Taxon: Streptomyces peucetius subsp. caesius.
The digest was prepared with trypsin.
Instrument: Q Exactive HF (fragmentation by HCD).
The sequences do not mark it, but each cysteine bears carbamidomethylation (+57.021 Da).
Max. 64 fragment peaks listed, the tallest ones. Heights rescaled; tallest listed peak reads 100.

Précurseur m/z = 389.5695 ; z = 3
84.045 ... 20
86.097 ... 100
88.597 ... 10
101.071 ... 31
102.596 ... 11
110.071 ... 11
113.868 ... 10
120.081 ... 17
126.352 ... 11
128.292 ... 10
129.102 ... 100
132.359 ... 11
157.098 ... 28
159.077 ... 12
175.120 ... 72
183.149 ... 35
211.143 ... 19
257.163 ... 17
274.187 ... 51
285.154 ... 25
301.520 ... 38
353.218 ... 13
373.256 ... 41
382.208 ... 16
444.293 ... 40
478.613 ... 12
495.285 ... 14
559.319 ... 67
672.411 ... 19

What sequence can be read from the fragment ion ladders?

Precursor record: m/z 389.5695 | charge 3+ | neutral mass 1165.687 Da.

y ladder (C-terminus first), start = water + proton (19.018):
y1 175.120: +156.102 = R
y2 274.187: +99.067 = V
y3 373.256: +99.069 = V
y4 444.293: +71.037 = A
y5 559.319: +115.026 = D
y6 672.411: +113.092 = L/I
Remainder from the last y ion to MH+: 494.28 = a gap, not read here

b series, read from the N-terminus, starting from a proton (1.007):
b ion 157.098: +156.091 = a gap consistent with R, or G + V
b ion 285.154: +128.056 = Q
b ion 382.208: +97.054 = P
b ion 495.285: +113.077 = L/I

That gives [156.091 Da]QPLLDAVVR; these steps do not settle the rest. Leu and Ile weigh the same, so both are written L.

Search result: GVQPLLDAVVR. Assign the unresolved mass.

GV weighs 156.090, for the gap of 156.091.
Calculated mass 1165.682 Da; observed 1165.687 Da.

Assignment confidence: near certain
Fragment annotation: 175.120 y1 +R | 274.187 y2 +V | 373.256 y3 +V | 444.293 y4 +A | 559.319 y5 +D | 672.411 y6 +L | 157.098 b2 +GV | 285.154 b3 +Q | 382.208 b4 +P | 495.285 b5 +L | 129.102 a2 | 257.163 a3 | 183.149 int(PL-CO) | 211.143 int(PL) | 84.045 imm Q-NH3 | 86.097 imm L/I | 101.071 imm Q